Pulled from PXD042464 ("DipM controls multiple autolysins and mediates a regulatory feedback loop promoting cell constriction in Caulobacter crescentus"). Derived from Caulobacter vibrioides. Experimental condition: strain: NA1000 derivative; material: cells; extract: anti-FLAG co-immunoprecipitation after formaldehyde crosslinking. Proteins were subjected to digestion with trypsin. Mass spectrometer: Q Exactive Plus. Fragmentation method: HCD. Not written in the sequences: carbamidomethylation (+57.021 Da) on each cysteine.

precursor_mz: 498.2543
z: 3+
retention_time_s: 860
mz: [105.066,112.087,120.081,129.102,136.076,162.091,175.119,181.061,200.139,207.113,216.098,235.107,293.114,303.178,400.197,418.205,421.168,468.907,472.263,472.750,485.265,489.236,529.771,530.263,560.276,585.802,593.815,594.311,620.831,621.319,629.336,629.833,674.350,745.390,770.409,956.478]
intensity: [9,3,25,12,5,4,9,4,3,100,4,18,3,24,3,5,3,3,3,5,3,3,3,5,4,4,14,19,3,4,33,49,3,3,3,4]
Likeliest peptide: SFAKDRDLAAN[Deamidated]AGR, probability 99%
Modified residues: deamidation on N11
Calculated mass: 1491.7430 Da
Mass error: -1.3 ppm
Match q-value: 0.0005
Protein match: General stress protein GsiB (CCNA_01236, A0A0H3C7G4)
Position in protein: 48-61
Organism: Caulobacter vibrioides
Precursor neutral mass: 1491.741 Da
Order taken from the database: S1-F2, R6-L8, A12-G13
Peak identities: Imm-R-NH3 (112.087), Imm-F (120.081), y1 (175.119), int(AK) (200.139), a2 (207.113), b2 (235.107), y3 (303.178), y4-H2O (400.197), y4 (418.205), y9(2+) (472.750), y5 (489.236), b10-NH3(2+) (529.771), y10(2+) (530.263), y6 (560.276), y11-NH3(2+) (585.802), y11(2+) (594.311), y12-H2O(2+) (620.831), y12-NH3(2+) (621.319), y12(2+) (629.833)